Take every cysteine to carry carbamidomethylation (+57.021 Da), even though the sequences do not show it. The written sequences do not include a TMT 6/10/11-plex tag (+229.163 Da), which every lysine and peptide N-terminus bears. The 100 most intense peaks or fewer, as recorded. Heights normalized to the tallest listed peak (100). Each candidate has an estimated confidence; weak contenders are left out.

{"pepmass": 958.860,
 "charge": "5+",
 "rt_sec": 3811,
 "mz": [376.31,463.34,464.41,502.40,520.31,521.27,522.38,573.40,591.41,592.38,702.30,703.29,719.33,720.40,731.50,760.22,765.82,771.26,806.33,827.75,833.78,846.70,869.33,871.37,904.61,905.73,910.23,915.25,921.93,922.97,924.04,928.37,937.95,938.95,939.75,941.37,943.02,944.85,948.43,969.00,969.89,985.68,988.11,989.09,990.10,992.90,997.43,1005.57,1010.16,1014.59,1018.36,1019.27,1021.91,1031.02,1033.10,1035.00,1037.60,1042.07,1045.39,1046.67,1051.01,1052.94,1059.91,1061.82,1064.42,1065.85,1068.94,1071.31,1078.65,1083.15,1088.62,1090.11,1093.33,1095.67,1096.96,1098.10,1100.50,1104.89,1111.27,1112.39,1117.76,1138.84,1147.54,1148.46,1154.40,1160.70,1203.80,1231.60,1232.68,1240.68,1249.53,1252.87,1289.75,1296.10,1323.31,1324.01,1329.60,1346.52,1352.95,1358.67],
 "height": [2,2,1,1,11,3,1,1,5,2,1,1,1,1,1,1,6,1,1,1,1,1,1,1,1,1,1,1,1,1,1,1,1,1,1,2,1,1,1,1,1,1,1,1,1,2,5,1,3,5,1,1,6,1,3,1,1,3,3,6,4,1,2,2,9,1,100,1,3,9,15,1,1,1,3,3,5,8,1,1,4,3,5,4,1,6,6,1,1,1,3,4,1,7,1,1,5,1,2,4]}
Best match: MQVDQEEPHVEEQQQQTPAENKAESEEM(ox)ETSQAGSK (very strong)
PTMs: oxidation on M28
Elemental formula: C188[13C]12H320N51[15N]3O77S2
Calculated monoisotopic mass: 4789.2539 Da
Matched intensity: 15%
Backbone bonds with an ion: 8 of 35
Source protein: Heat shock 70 kDa protein 4 (HSPA4, P34932)
Neutral mass: 4789.264 Da
Order taken from the database: M1-Q15, P18-E20, N21-Q32
Matched peaks:
376.31 → y1
463.34 → y2
520.31 → y3
591.41 → y4
1100.50 → y16^2+
1033.10 → b15^2+
1096.96 → b16^2+
1147.54 → b17^2+
1296.10 → b20^2+
464.41 → y2 isotope
521.27 → y3 isotope
592.38 → y4 isotope

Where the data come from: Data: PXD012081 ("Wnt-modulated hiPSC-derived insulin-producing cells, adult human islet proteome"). The sample under study is from Homo sapiens. Digestion: trypsin. The instrument in this experiment was Orbitrap Fusion; ions were fragmented by CID. MS2 resolution: low (0.5 m/z tolerance).